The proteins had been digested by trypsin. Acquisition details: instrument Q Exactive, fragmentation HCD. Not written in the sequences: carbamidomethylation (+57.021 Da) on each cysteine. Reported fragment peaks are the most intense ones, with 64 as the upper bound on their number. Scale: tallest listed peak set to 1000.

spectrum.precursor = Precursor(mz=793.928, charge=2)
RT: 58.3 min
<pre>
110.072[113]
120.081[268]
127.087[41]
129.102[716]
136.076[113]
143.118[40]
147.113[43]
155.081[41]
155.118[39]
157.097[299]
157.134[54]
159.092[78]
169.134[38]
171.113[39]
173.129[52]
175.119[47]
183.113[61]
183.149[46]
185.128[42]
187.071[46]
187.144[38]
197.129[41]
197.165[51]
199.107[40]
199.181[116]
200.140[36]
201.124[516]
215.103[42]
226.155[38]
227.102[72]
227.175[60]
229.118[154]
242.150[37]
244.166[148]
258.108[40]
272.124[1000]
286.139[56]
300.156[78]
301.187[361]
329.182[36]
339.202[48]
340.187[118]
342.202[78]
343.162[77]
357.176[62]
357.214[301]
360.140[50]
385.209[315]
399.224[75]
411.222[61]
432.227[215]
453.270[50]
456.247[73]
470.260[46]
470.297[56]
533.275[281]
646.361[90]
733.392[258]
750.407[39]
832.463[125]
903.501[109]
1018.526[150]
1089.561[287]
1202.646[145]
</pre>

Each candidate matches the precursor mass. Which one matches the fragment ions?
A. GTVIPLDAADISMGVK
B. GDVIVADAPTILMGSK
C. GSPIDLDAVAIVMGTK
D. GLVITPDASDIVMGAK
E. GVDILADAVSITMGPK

E, which is GVDILADAVSITMGPK. Match counts for b and y ions: 1 for A, 4 for B, 1 for C, 3 for D and 15 for E.

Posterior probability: 99%
Annotation:
127.087  GP-CO internal
129.102  a2
143.118  AV-CO internal
147.113  y1
155.081  GP internal
157.097  b2
157.134  LA-CO internal
171.113  AV internal
173.129  SI-CO internal
183.113  SI-H2O internal
185.128  LA internal
187.071  AD internal
199.181  IL-CO internal
201.124  SI internal
215.103  VD internal
226.155  y2-H2O
227.175  IL internal
229.118  DI internal
244.166  y2
258.108  ADA internal
272.124  b3
286.139  DAV internal
300.156  LAD internal
301.187  y3
342.202  DIL internal
357.176  ADAV internal
357.214  a4
385.209  b4
432.227  y4
533.275  y5
646.361  y6
733.392  y7
832.463  y8
903.501  y9
1018.526  y10
1089.561  y11
1202.646  y12